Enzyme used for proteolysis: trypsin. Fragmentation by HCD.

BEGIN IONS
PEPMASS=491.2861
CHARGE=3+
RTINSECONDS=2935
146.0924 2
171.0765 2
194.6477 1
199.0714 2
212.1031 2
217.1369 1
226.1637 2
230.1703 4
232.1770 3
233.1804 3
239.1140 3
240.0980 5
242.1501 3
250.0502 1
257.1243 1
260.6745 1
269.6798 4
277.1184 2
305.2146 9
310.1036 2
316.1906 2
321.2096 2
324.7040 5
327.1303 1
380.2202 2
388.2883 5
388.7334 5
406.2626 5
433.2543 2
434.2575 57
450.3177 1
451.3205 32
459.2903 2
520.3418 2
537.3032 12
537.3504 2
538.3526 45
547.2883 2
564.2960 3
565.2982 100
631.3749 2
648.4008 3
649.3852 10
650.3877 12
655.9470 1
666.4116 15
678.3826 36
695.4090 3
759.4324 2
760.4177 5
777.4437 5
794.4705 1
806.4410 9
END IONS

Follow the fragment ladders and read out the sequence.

Converting the precursor at m/z 491.2861 (3+) to neutral mass gives 1470.836 Da.

Take water plus a proton (19.018) as the start and read the y series from the C-terminus:
y1 451.3205: +432.3027 = K(+304.21)
y2 538.3526: +87.0321 = S
y3 666.4116: +128.0590 = Q
y4 794.4705: +128.0589 = Q
From: last y ion; to: whole peptide (MH+); difference: 677.37 = a stretch that the mass alone does not identify

b ions: N-terminus first, starting mass one proton (1.007):
b1 434.2575: +433.2502 = E with the terminal +304.21
b2 565.2982: +131.0407 = M
b3 678.3826: +113.0844 = L/I
b4 806.4410: +128.0584 = Q
From: last b ion; to: whole peptide (MH+ - H2O); difference: 647.39 = a stretch that the mass alone does not identify

The spectrum matches (tmtpro)-EMLQQSK(tmtpro), whose calculated mass is 1470.836 Da. The mass differences alone cannot distinguish L from I.

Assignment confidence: secure
Explained peaks: y1 451.32, y1(2+) 226.16, y2 538.35, y2(2+) 269.68, y3 666.41, y4 794.47, b1 434.26, b2 565.30, b3 678.38, b4 806.44, y2-18 520.34, y2-18(2+) 260.67, y3-18 648.40, y3-17 649.39, y3-18(2+) 324.70, y4-17 777.44, y4-18(2+) 388.73, b2-18 547.29, a1 406.26, a2 537.30, a3 650.39, int. LQ 242.15, int. QQ 257.12, intact tag 305.21